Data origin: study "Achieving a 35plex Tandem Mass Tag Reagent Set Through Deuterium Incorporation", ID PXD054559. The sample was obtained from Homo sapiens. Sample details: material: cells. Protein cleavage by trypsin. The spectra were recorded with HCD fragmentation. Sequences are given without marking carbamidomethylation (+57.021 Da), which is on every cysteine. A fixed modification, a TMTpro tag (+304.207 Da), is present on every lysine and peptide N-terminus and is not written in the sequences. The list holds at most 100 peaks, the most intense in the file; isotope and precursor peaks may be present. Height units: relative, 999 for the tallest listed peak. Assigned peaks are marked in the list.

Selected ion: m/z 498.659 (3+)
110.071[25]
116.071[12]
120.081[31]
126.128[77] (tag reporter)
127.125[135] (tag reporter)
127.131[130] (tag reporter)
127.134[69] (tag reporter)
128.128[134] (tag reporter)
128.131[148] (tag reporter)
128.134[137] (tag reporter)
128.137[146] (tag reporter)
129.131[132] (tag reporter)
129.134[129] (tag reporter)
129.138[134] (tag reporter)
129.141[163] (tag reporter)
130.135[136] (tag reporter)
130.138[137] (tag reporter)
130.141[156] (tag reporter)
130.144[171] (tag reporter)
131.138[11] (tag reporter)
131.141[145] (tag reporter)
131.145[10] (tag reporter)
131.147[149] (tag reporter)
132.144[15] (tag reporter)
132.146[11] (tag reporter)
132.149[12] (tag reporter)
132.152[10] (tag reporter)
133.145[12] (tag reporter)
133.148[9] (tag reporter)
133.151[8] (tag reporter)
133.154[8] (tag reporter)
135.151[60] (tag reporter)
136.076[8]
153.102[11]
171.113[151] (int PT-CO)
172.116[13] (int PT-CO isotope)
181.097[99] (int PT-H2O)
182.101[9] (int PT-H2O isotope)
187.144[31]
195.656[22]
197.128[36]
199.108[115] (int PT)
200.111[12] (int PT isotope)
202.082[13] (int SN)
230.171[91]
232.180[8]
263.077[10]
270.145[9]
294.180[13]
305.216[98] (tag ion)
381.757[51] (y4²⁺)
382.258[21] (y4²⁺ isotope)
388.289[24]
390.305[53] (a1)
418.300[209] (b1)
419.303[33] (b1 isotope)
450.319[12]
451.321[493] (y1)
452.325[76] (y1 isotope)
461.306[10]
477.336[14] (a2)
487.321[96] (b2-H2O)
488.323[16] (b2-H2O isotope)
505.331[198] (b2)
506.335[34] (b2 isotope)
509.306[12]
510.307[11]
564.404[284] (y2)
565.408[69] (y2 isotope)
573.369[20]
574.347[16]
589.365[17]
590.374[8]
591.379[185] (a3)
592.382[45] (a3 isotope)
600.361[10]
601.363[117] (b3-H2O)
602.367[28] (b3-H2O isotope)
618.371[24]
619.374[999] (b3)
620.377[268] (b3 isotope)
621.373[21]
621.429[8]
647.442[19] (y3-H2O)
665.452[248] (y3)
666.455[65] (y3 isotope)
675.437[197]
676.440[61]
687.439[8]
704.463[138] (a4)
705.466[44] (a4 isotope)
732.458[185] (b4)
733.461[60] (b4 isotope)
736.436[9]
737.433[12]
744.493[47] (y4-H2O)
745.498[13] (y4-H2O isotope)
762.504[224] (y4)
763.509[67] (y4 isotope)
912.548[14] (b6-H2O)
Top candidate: LSNIPTIK
Assignment confidence: very strong
Other possibilities: nothing close
Modifications: only the fixed ones
Formula: C56[13C]14H122N12[15N]4O18
Monoisotopic mass: 1492.9474 Da
Share of listed intensity explained: 90%
Bonds covered: 7 of 7
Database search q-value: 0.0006
From protein: Glutathione S-transferase A4 (GSTA4, O15217)
Neutral mass: 1492.955 Da